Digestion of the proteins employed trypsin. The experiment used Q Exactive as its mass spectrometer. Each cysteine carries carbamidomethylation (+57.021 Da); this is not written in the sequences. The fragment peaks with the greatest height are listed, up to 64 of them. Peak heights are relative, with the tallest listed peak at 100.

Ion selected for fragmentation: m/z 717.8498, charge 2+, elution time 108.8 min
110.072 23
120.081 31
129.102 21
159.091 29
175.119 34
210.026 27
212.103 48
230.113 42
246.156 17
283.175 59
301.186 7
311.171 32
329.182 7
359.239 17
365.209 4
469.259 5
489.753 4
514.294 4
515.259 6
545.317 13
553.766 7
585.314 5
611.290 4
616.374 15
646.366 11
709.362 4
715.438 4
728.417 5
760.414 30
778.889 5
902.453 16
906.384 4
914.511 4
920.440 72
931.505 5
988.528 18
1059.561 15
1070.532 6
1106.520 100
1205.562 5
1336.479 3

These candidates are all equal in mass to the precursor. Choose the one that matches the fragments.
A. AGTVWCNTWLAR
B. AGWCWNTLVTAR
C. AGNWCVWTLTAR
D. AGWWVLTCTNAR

Choice A, AGTVWCNTWLAR. How many b and y ions match? 12 for A, 2 for B, 2 for C and 2 for D.

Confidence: 99%
Peak identities:
ion	m/z
y(1)	175.119
y(2)	246.156
y(3)	359.239
y(4)	545.317
y(5)	646.366
y(6)	760.414
y(7)	920.440
y(8)	1106.520
y(8) 2+	553.766
b(3)	230.113
b(4)	329.182
b(5)	515.259
b(3)-H2O	212.103
b(4)-H2O	311.171
a(4)	301.186
immonium W	159.091